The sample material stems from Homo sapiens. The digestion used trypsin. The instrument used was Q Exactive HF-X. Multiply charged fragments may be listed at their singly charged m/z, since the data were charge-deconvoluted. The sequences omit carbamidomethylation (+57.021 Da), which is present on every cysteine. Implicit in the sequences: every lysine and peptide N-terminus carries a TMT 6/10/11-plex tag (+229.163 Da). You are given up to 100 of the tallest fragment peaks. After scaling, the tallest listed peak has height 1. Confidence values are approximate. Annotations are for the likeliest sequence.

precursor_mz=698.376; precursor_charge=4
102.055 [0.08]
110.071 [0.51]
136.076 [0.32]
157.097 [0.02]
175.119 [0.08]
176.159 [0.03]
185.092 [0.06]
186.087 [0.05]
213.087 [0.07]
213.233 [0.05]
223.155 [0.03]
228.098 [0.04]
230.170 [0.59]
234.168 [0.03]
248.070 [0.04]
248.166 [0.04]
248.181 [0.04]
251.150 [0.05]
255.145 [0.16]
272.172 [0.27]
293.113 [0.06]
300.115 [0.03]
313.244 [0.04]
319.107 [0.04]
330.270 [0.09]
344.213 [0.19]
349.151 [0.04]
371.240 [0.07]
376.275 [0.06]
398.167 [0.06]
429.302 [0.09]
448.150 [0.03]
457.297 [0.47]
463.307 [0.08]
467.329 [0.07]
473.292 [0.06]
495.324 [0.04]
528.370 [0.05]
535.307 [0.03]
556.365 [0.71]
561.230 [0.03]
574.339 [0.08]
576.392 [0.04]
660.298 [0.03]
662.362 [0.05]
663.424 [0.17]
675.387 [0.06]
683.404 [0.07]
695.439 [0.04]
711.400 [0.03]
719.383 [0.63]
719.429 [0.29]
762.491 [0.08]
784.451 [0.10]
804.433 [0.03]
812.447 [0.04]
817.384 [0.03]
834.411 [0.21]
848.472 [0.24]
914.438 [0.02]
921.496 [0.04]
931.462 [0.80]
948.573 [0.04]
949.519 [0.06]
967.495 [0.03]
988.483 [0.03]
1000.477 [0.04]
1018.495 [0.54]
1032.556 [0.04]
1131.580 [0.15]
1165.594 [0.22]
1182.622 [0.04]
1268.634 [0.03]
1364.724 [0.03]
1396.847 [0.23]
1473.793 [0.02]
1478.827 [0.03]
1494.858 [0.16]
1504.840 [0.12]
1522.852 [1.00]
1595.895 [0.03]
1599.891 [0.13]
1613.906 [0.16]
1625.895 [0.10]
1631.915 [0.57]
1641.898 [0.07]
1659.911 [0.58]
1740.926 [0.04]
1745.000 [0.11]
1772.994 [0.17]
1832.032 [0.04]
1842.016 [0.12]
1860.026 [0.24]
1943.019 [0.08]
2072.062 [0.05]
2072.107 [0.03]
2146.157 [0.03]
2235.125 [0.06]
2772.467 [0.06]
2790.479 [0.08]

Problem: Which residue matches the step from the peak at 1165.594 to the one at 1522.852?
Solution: The gap amounts to 357.258; the matching residue is lysine (K) with a TMT 6/10/11-plex tag at residue mass 357.258.

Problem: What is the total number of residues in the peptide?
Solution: Peptide length = 20 residues.

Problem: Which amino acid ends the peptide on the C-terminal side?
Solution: Arginine, i.e. R.

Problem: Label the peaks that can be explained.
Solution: 175.119 = y1 | 272.172 = y2 | 371.240 = y3 | 662.362 = y5 | 719.383 = y6 | 834.411 = y7 | 931.462 = y8 | 1018.495 = y9 | 1131.580 = y10 | 1268.634 = y11 | 1625.895 = y12 | 1740.926 = y13 | 921.496 = y14²⁺ | 1943.019 = y15 | 2072.062 = y16 | 2235.125 = y17 | 344.213 = b1 | 457.297 = b2 | 556.365 = b3 | 719.429 = b4 | 848.472 = b5 | 949.519 = b6 | 1165.594 = b8 | 1522.852 = b9 | 1659.911 = b10 | 1772.994 = b11 | 1860.026 = b12 | 2072.107 = b14 | 255.145 = y2-NH3 | 817.384 = y7-NH3 | 914.438 = y8-NH3 | 1000.477 = y9-H2O | 1032.556 = b7-H2O | 1504.840 = b9-H2O | 1641.898 = b10-H2O | 1842.016 = b12-H2O | 429.302 = a2 | 528.370 = a3 | 1494.858 = a9 | 1631.915 = a10 | 1745.000 = a11 | 1832.032 = a12 | 2790.479 = p | 157.097 = SP-CO internal | 185.092 = SP internal | 186.087 = GQ internal | 213.087 = PD internal | 223.155 = HL-CO internal | 251.150 = HL internal | 293.113 = YE internal | 349.151 = GQY internal | 398.167 = PDGQ internal | 467.329 = KH-CO internal | 473.292 = DK internal | 495.324 = KH internal | 561.230 = PDGQY internal | 574.339 = TDK internal | 660.298 = PDGQYV internal | 675.387 = TTDK internal | 695.439 = KHLS internal | 711.400 = TDKH internal | 102.055 = immonium E | 110.071 = immonium H | 136.076 = immonium Y | 230.170 = whole tag

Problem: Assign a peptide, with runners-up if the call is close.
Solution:
1) NLVYETTDKHLSPDGQYVPR, probability 99%

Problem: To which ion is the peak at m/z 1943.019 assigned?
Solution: At m/z 1943.019: y15, corresponding to the last 15 residues (TTDKHLSPDGQYVPR), charge 1+.

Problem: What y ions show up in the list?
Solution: y1, y2, y3, y5, y6, y7, y8, y9, y10, y11, y12, y13, y14, y15, y16 and y17.

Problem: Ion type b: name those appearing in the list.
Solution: b1, b2, b3, b4, b5, b6, b8, b9, b10, b11, b12 and b14.